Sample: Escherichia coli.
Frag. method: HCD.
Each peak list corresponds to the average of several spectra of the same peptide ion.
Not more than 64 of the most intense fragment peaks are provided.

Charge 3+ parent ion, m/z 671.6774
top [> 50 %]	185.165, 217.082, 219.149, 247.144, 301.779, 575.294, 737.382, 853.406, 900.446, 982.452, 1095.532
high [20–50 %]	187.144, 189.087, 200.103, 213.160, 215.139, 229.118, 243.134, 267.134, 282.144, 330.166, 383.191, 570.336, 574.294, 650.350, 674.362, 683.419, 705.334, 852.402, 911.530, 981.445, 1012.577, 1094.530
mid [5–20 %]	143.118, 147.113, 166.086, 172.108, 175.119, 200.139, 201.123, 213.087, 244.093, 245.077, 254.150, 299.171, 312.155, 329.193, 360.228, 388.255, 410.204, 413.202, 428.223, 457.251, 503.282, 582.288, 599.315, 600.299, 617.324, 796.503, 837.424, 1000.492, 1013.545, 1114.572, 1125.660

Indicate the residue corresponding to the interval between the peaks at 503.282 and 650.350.
It works out to 147.068, which fits phenylalanine (F) (residue mass 147.068).

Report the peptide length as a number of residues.
Length: 17 residues.

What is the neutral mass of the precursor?
Multiplying (m/z − 1.00728) by 3 gives a neutral mass of 2012.010 Da.

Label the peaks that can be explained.
imm(K(ac)) at 143.118, y1 at 147.113, a2 at 172.108, b2 at 200.103, b3-17 at 282.144, b3 at 299.171, int. VET-18 at 312.155, int. VET at 330.166, y3 at 388.255, b4-18 at 410.204, y4 at 503.282, b6-18 at 582.288, b6 at 600.299, y5 at 650.350, y6 at 737.382, y7 at 900.446, b9 at 1000.492, y9 at 1114.572

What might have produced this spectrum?
QAVETAK(ac)ETLYSFDQLK
Conf.: 99%
Runners-up: n/a

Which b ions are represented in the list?
b2, b3, b6 and b9.

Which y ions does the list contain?
y1, y3, y4, y5, y6, y7 and y9.

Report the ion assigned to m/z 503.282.
The identity of the m/z 503.282 peak is y4: the last 4 residues (DQLK), charge 1+.

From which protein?
Cytosol aminopeptidase (pepA, P68767), residues 128 to 144.